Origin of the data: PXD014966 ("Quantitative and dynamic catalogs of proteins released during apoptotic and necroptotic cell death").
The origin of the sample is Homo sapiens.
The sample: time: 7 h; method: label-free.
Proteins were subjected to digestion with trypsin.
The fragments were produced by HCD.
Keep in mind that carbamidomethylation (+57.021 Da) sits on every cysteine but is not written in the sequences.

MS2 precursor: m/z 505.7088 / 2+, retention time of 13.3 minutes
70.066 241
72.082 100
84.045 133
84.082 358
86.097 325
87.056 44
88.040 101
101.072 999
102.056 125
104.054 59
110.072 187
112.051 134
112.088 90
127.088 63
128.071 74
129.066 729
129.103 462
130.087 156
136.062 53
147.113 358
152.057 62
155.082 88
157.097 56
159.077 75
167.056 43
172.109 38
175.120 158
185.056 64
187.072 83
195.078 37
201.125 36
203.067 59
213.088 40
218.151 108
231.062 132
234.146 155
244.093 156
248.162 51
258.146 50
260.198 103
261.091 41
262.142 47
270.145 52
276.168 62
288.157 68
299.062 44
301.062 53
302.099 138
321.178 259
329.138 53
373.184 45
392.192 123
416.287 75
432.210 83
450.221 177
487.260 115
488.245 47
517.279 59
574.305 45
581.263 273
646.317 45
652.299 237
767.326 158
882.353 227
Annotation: [(147.113, "y1 +K"), (234.146, "y2 +S"), (321.178, "y3 +S"), (450.221, "y4 +E"), (581.263, "y5 +M"), (652.299, "y6 +A"), (767.326, "y7 +D"), (882.353, "y8 +D"), (129.066, "b2 +GA"), (244.093, "b3 +D"), (129.103, "y1-18"), (130.087, "y1-17"), (432.210, "y4-18"), (101.072, "a2"), (159.077, "int(AD-28)"), (187.072, "int(AD)"), (203.067, "int(DD-28)"), (231.062, "int(DD)"), (261.091, "int(ME)"), (302.099, "int(ADD)"), (84.045, "imm. E-18"), (84.082, "imm. K-17"), (88.040, "imm. D"), (102.056, "imm. E"), (104.054, "imm. M")]
Assignment: GADDAMESSK
Confidence in the match: near certain
Mods: none; Elemental formula: C38H63N11O19S; Calculated monoisotopic mass: 1009.4022 Da; Precursor error: +0.8 ppm; Matched intensity: 64%; Bond coverage: 8 of 9; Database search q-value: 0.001; Protein match: Atlastin-3 (ATL3, Q6DD88); Residues: 14-23; Species: Homo sapiens; Measured neutral mass: 1009.403 Da